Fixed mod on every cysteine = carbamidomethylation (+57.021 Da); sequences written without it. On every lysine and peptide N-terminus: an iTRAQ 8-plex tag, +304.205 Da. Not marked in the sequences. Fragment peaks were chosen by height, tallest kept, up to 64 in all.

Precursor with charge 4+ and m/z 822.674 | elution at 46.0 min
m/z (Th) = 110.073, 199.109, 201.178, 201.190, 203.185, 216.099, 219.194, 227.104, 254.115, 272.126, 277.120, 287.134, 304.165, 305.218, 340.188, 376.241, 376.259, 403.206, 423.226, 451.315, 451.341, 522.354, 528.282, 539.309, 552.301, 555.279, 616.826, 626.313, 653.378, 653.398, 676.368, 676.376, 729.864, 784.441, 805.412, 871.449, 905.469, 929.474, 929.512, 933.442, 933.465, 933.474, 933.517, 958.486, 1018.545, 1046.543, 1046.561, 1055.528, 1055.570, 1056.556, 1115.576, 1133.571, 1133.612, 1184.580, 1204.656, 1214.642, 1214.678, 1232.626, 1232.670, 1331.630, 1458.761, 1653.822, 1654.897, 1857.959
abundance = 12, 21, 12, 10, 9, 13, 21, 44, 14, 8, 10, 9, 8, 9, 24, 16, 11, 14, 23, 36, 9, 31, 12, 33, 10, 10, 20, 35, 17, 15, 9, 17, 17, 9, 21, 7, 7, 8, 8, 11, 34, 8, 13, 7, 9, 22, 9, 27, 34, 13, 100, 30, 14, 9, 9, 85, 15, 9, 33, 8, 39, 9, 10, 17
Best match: AYHEQLSVPEITNAVFEPSSMMAK (99%)
Calculated mass: 3286.6827 Da
Matched intensity: 68%
Backbone bonds with an ion: 16 of 23
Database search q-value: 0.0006
Peak annotations: Imm-H at 110.073; PE-CO internal at 199.109; TN internal at 216.099; PE internal at 227.104; PSS-H2O internal at 254.115; PSS internal at 272.126; FE internal at 277.120; TNA internal at 287.134; PEI internal at 340.188; b(4)++ at 403.206; y(1) at 451.315; y(2) at 522.354; y(7)++ at 528.282; b(2) at 539.309; PEITN internal at 555.279; b(8)++ at 616.826; PEITNA internal at 626.313; y(3) at 653.398; b(3) at 676.376; y(4) at 784.441; b(4) at 805.412; b(14)++ at 929.474; b(5) at 933.474; y(6) at 958.486; b(6) at 1046.561; y(7) at 1055.570; b(7)-H2O at 1115.576; b(7) at 1133.571; y(8) at 1184.580; a(8) at 1204.656; b(8)-H2O at 1214.642; b(8) at 1232.670; b(10) at 1458.761; b(12)-H2O at 1654.897; b(14) at 1857.959

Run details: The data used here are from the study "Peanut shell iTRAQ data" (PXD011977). The sample under study is from Arachis hypogaea. Sample details: run type: fraction series; material: shell; extract: high-pH reversed-phase peptide fraction; itraq channels: mixed treatment conditions. Cleaved with trypsin. Acquisition instrument: TripleTOF 5600.